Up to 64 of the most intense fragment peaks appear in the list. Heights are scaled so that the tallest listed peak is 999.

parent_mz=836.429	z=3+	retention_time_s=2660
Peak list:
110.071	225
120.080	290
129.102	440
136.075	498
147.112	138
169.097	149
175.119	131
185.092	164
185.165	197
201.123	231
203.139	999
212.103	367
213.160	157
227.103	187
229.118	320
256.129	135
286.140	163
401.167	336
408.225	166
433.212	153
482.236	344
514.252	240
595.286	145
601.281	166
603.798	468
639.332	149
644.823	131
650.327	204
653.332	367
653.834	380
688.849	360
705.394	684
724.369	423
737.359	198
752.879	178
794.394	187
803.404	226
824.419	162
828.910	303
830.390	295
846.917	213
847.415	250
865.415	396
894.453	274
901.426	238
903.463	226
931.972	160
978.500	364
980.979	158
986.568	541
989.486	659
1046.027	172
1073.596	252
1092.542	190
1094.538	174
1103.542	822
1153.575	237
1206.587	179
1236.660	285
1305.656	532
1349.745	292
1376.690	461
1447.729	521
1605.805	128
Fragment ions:
ion	m/z
y2 +LA	203.139
b4	482.236
b6 +PA	650.327
b7 +S	737.359
b8 +Q	865.415
b8++	433.212
b9 +I	978.500
b10 +N	1092.542
b11 +N	1206.587
b11++	603.798
b12 +V	1305.656
b12++	653.332
b13 +A	1376.690
b13++	688.849
b14 +A	1447.729
b14++	724.369
b15++ +G	752.879
b16 +T	1605.805
b16++	803.404
b17++ +S	846.917
b18++ +L	903.463
b19++ +G	931.972
b20++ +D	989.486
b21++ +L	1046.027
b22++ +D	1103.542
b11-NH3++	595.286
b12-NH3++	644.823
b16-H2O++	794.394
b18-H2O++	894.453
b20-NH3++	980.979
b22-H2O++	1094.538
int PA	169.097
int VL-CO	185.165
int SL	201.123
int VL	213.160
int EP	227.103
int DL	229.118
int PAS	256.129
int LGD	286.140
int GDLD	401.167
immonium H	110.071
b12++ M+1	653.834
b17++ M+1	847.415
ID: KHSEPASQINNVAAGTSLGDLDVLA [0.99]
Chemical formula: C106H175N31O39; Calculated mass: 2506.2663 Da; Share of listed intensity explained: 68%; Cleavages seen: 19 of 24; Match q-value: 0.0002; Neutral mass: 2506.265 Da; Cleavage: one end was not made by the enzyme; Residues the ladder does not order: K1-E4, P5-A6, L24-A25

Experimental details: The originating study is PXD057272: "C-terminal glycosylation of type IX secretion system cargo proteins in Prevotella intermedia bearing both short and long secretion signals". Derived from Prevotella intermedia ATCC 25611 = DSM 20706. Sample conditions: strain: ATCC 25611; medium: brain-heart infusion and tryptic soy broth with hemin, vitamin K and cysteine; time: 24 h growth. Peptides were produced with trypsin as the protease. The instrument in this experiment was Orbitrap Fusion Lumos.